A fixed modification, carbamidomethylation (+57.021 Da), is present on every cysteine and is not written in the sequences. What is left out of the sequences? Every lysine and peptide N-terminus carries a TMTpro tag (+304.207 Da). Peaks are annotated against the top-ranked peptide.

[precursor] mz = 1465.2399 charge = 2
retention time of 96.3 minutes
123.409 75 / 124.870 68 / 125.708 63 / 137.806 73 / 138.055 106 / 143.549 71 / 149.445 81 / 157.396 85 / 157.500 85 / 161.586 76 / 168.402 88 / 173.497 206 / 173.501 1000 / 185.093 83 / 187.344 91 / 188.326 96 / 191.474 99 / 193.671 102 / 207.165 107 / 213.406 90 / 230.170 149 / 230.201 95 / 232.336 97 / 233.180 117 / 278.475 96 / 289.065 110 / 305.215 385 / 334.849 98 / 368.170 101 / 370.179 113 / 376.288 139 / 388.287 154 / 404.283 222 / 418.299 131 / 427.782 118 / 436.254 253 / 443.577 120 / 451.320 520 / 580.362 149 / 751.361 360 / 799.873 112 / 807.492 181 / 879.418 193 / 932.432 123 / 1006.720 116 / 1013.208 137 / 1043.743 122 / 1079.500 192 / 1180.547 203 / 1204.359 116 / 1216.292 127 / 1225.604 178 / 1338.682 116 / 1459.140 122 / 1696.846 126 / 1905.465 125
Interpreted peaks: 451.320 = y1 | 580.362 = y2 | 807.492 = y5 | 1225.604 = y8 | 1338.682 = y9 | 436.254 = b1 | 751.361 = b4 | 879.418 = b5 | 1079.500 = b7 | 1180.547 = b8 | 305.215 = cleaved tag
Ranking:
1. MAEDQAETIANLIEECGGLEK (very strong)
Calculated mass: 2928.4706 Da | Error: -1.8 ppm | Share of listed intensity explained: 32% | Protein match: Karyopherin subunit alpha 4 (Kpna4, F7FQB8) | Residues: 541-561 | Species: Rattus norvegicus | Precursor neutral mass: 2928.465 Da

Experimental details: Species: Rattus norvegicus. Recorded for this sample: material: whole brain. Proteins were subjected to digestion with trypsin. Run on Orbitrap Fusion, fragmented with HCD.